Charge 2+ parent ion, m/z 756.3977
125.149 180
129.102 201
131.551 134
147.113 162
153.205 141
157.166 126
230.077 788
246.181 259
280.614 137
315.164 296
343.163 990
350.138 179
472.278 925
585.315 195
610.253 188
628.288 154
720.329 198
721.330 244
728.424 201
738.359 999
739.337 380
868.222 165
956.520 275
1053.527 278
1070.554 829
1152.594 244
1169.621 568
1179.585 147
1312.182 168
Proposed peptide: NDIVNNNQKPEVK - 99%
Elemental formula: C63H106N20O23 | Calculated monoisotopic mass: 1510.7740 Da | Intensity explained: 64% | Backbone bonds with an ion: 8 of 12 | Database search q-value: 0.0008 | Source protein: KpsF/GutQ family protein (Celly_0031, F0RFC4) | Position in protein: 202-214 | Specificity: one end was not made by the enzyme
Matched peaks:
mz,ion
129.102,y1-H2O
147.113,y1
230.077,b2
246.181,y2
315.164,a3
343.163,b3
472.278,y4
585.315,y10++
728.424,y6
956.520,y8
1053.527,y9-NH3
1070.554,y9
1152.594,y10-NH3
1169.621,y10

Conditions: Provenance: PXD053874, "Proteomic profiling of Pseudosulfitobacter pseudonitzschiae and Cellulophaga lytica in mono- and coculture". Species in the dataset: Cellulophaga lytica and Pseudosulfitobacter pseudonitzschiae. Experimental condition: material: cells from agar colonies; medium: RMAR agar (1.2% agar). The proteins underwent trypsin digestion. Fragmentation was carried out by HCD, with Orbitrap Exploris 480 as the instrument.